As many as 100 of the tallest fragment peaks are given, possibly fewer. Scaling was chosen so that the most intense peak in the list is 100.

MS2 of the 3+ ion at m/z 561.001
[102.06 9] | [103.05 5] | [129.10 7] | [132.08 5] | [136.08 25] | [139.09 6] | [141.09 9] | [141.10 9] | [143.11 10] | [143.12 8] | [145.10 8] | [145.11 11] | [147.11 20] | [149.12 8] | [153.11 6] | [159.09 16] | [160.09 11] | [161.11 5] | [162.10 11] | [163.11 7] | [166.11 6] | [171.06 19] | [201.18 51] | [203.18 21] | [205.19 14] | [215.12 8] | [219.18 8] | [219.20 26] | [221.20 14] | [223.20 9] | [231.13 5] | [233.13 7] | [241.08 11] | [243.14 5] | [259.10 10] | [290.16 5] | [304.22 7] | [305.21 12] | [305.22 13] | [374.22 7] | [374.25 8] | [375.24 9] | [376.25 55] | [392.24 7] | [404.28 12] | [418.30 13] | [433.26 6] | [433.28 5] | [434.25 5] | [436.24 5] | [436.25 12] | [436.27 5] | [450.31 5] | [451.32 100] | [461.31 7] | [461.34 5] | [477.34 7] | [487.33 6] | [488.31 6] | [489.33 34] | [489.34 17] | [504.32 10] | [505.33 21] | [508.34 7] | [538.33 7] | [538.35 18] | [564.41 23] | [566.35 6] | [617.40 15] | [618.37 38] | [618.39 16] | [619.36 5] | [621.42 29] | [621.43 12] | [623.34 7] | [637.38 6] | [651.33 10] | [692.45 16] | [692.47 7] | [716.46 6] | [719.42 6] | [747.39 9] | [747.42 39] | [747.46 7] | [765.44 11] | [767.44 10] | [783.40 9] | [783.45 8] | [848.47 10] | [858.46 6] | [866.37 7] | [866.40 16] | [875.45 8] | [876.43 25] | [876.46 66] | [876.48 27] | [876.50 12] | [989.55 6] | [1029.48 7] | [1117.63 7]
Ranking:
- (+304.21)-ALEEELAGLK(+304.21) (99%)
Calculated monoisotopic mass: 1679.9919 Da
Bonds covered: 9 of 9
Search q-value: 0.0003
Source protein: Structural maintenance of chromosomes protein 2 (Smc2, Q8CG48)
Species: Mus musculus
Neutral mass: 1679.981 Da
Order not shown by the fragments: none
What each peak is: y1 = 451.32 | y2 = 564.41 | y3 = 621.42 | y4 = 692.47 | b1 = 376.25 | b2 = 489.33 | b3 = 618.37 | b4 = 747.42 | b5 = 876.46 | b6 = 989.55 | b5-H2O = 858.46 | a2 = 461.34 | a4 = 719.42 | a5 = 848.47 | immonium E = 102.06

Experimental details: The sample analysed here came from Mus musculus. The sample: material: cultured fibroblast cells; time: 24 h treatment; medium: DMEM with 10% fetal bovine serum; mixed in run: normal NIH-3T3 and Ras-transformed NIH-3T3 cells treated with vehicle (DMSO), geldanamycin, PU-H71 or pochoxime A. Digestion of the proteins employed trypsin. Instrument used: TripleTOF 5600.